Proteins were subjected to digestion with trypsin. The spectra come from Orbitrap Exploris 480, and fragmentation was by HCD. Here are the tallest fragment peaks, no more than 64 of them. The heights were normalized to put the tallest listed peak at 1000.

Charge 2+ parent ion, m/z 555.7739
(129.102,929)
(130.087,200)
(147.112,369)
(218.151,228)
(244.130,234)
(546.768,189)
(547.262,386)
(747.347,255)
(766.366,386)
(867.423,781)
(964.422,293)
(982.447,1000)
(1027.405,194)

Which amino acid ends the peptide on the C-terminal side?
That is lysine (K).

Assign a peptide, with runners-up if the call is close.
KDTGFTDQAK
Chance of being right: 0.99
Alternative assignments: n/a

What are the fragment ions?
129.102: y1-18
130.087: y1-17
147.112: y1
218.151: y2
244.130: b2
546.768: precursor-18(2+)
547.262: precursor-17(2+)
766.366: y7
867.423: y8
964.422: b9
982.447: y9

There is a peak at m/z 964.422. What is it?
The peak at m/z 964.422 is the ion b9, which here means the first 9 residues (KDTGFTDQA), charge 1+.

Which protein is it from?
CsbD family protein (CPZ25_002860, A0A4P9C4G3), residues 3 to 12.

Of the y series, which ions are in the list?
y1, y2, y7, y8 and y9.

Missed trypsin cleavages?
1 altogether: after K1.